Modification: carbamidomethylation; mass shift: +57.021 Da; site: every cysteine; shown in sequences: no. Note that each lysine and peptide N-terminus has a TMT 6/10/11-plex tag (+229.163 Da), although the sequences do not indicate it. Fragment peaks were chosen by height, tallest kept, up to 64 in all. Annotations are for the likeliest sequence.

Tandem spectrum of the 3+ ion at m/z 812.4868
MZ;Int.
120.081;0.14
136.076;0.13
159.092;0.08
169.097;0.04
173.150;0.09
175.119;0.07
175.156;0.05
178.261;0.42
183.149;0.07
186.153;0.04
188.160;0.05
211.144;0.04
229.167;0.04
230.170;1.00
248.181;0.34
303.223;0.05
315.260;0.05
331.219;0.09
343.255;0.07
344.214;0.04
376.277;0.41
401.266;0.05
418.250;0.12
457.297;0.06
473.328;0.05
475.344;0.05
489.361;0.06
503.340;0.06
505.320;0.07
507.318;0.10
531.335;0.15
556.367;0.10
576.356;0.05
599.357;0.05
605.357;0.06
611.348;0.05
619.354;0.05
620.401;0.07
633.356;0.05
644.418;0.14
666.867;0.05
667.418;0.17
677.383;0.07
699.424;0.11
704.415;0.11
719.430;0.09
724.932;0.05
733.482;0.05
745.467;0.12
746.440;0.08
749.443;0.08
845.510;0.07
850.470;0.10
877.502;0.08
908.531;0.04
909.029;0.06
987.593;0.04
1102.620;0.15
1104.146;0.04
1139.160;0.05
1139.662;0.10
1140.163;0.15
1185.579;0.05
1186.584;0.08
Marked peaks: 230.170 whole tag; 303.223 a1; 331.219 b1; 376.277 y1; 418.250 b2; 503.340 a3; 507.318 y2; 531.335 b3; 620.401 y3; 644.418 b4; 667.418 y7(2+); 724.932 y8(2+); 745.467 b5; 749.443 y4; 877.502 y5; 908.531 b12(2+); 909.029 b12(2+)+i; 987.593 b7; 1102.620 b8
Best match: TSLLTLEDVKQELMK, probability 0.99
PTMs: only the fixed ones
Explained intensity: 44%
Backbone bonds with an ion: 12 of 14
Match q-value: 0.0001
Protein match: ATP-dependent RNA helicase DHX29 (DHX29, A0A061IH80)
Location: 1168-1182
Organism: Cricetulus griseus
Precursor neutral mass: 2434.439 Da

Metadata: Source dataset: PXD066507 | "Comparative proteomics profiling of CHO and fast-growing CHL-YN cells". Biological source: Cricetulus griseus. Recorded for this sample: tmt channels: CHO-K1-IgG cells, CHL-YN-IgG cells, lung tissue (triplicates); fraction: 24. Proteolysis was carried out with trypsin. MS instrument: Orbitrap Fusion Lumos | fragmentation: HCD.